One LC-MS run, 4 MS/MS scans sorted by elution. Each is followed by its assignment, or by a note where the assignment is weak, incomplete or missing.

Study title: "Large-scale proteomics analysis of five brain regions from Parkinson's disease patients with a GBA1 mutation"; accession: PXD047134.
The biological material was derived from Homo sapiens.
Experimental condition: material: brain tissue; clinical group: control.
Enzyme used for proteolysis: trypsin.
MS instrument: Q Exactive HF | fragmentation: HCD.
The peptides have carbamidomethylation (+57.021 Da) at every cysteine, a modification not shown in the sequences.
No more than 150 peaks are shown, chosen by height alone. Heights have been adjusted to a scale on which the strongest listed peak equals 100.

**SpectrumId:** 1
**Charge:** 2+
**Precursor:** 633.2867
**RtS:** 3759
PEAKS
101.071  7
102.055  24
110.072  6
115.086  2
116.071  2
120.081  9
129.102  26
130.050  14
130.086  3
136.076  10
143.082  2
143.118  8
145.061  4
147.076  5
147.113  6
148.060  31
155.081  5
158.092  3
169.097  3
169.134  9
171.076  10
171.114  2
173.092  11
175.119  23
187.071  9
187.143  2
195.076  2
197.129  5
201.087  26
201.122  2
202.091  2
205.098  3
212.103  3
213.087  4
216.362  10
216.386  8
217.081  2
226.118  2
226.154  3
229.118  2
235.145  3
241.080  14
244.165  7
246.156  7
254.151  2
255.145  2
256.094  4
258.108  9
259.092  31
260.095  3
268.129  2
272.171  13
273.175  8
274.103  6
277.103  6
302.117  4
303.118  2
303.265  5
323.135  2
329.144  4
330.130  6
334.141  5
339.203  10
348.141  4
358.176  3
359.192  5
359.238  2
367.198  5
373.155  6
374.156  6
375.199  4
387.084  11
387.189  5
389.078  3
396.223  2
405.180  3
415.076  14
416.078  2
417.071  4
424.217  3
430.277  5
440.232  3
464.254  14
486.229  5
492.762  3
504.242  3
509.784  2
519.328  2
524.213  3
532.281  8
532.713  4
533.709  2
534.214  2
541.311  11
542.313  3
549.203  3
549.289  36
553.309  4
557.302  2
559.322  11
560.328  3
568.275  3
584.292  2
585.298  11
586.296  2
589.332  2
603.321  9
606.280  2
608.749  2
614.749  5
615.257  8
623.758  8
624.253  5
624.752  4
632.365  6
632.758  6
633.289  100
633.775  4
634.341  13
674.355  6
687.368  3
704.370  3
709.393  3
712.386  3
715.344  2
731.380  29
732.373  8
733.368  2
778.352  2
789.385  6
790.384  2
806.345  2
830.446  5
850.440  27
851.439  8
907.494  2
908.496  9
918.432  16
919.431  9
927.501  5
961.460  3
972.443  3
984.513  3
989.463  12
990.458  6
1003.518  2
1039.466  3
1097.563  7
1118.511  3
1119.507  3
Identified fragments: y1 at 148.060, y2 at 277.103, y3 at 348.141, b4 at 486.229, b5 at 585.298, b6 at 732.373, b7 at 789.385, b8 at 918.432, b9 at 989.463, b10 at 1118.511, y1-H2O at 130.050, y2-H2O at 259.092, y3-H2O at 330.130, b5-NH3 at 568.275, b6-NH3 at 715.344, b6-NH3^2 at 358.176, b9-NH3 at 972.443, a5 at 557.302, a6 at 704.370, precursor^2 at 633.289, imm(Q) at 101.071, imm(E) at 102.055, imm(F) at 120.081, y2-H2O isotope at 260.095, b7 isotope at 790.384, b8 isotope at 919.431, b9 isotope at 990.458, b10 isotope at 1119.507
Candidate peptides:
* KQNDVFGEAEQ[Deamidated] (prob. 99%)
PTMs: deamidation on Q11
Molecular formula: C53H80N14O22
Order not fixed by the main ion series: K1-D4

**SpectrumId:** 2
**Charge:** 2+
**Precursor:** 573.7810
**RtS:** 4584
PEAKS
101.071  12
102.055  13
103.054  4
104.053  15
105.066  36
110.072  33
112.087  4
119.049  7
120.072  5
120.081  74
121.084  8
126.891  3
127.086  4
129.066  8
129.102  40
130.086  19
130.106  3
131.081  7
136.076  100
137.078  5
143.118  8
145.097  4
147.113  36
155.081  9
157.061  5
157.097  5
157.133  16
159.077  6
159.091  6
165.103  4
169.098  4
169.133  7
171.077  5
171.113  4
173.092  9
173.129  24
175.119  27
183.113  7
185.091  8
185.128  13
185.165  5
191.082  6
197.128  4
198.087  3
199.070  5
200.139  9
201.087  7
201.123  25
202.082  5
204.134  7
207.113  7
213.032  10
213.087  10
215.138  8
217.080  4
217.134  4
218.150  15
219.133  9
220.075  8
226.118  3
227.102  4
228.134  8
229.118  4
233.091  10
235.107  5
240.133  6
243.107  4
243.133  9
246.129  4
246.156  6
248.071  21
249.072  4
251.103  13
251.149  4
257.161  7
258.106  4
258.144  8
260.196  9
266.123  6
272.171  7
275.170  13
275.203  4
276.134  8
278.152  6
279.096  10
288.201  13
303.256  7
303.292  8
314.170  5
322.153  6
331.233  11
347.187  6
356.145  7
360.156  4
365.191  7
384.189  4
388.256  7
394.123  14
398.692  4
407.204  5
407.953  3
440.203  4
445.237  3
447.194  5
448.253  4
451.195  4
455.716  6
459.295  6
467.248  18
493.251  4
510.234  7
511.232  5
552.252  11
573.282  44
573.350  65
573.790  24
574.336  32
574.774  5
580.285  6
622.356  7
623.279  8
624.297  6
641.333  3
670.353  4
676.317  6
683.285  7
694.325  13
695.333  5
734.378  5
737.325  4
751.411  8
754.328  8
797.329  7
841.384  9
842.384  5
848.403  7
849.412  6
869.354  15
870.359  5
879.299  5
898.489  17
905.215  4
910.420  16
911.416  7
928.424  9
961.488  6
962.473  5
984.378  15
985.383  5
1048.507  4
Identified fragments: y2 at 219.133, b2 at 228.134, b3 at 365.191, b4 at 493.251, b5 at 580.285, b6 at 694.325, b7 at 841.384, b8 at 928.424, y2-H2O at 201.123, b3-H2O at 347.187, b6-H2O at 676.317, b8-H2O at 910.420, b8-H2O^2 at 455.716, a2 at 200.139, imm(Q) at 101.071, imm(H) at 110.072, imm(F) at 120.081, imm(F) isotope at 121.084, b6 isotope at 695.333, b7 isotope at 842.384, b8-H2O isotope at 911.416
Candidate peptides:
* NLHQSNFSLS (prob. 70%)

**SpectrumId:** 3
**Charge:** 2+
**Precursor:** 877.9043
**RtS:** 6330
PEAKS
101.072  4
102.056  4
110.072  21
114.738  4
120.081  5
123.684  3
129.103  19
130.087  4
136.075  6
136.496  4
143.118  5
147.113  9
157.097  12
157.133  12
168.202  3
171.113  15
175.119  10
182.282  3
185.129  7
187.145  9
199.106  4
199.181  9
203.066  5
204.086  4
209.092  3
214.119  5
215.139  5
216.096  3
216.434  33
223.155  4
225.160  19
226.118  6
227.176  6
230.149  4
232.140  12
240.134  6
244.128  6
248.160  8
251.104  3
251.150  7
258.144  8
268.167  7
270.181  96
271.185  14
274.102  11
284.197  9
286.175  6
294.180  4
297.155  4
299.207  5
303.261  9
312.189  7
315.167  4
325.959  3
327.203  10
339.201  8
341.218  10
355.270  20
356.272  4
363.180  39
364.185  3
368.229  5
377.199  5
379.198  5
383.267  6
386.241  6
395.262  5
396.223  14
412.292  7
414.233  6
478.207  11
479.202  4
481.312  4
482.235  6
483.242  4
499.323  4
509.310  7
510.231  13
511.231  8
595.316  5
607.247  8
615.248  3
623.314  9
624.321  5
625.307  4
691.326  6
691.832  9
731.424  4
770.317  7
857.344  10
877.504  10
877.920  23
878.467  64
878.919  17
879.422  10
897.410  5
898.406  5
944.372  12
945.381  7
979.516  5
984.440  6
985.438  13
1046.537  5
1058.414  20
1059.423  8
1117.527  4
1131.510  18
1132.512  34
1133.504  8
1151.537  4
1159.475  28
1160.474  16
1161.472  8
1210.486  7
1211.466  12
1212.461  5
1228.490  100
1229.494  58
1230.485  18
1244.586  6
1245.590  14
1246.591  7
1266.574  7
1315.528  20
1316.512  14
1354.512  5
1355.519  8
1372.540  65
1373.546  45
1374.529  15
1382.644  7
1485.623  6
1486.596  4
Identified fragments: y1 at 175.119, y5 at 625.307, y8 at 898.406, y9 at 985.438, y10 at 1132.512, y11 at 1245.590, y12 at 1382.644, y12^2 at 691.832, b2 at 203.066, b3 at 274.102, b5 at 510.231, b6 at 623.314, imm(E) at 102.056, imm(H) at 110.072, imm(F) at 120.081, b5 isotope at 511.231, b6 isotope at 624.321, y11 isotope at 1246.591
Candidate peptides:
* SDAVHLFSGSQ[Deamidated]FESSR (prob. 75%)

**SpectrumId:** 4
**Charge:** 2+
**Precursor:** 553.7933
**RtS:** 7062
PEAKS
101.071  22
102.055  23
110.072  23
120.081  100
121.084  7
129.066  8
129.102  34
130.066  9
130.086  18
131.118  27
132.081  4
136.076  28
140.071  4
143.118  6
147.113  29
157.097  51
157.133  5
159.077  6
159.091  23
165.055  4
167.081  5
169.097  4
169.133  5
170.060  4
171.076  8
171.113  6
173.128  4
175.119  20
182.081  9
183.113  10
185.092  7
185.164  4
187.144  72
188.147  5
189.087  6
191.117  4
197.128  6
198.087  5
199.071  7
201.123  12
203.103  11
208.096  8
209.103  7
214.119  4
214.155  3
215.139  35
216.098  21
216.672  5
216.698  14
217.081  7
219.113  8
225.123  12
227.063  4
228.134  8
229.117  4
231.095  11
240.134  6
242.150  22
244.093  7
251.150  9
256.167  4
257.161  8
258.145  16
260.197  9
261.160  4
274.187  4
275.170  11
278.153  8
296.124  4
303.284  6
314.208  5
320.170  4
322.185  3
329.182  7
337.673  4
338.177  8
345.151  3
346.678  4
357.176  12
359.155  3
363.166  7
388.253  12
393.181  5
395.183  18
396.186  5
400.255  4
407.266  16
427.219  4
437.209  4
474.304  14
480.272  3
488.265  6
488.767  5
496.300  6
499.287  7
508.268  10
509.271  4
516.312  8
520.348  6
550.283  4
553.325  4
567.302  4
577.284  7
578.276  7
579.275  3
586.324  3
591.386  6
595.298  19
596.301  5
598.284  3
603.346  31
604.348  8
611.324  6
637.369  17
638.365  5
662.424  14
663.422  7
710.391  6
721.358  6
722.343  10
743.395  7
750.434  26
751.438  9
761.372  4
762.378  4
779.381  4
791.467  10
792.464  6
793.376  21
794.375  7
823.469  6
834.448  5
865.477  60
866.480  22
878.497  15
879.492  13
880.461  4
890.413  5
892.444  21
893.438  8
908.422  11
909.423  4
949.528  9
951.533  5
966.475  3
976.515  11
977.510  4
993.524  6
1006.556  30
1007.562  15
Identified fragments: y1 at 147.113, y2 at 278.153, y3 at 393.181, y6 at 722.343, y7 at 793.376, y8 at 892.444, b2 at 215.139, b3 at 314.208, y1-H2O at 129.102, y1-NH3 at 130.086, b2-H2O at 197.128, a2 at 187.144, imm(E) at 102.055, a2 isotope at 188.147, y7 isotope at 794.375
Candidate peptides:
* TLVASLEDMK (prob. 85%)
PTMs: none
Molecular formula: C47H83N11O17S
Peptide ends: one end was not made by the enzyme
Order not fixed by the main ion series: T1-L2, S5-E7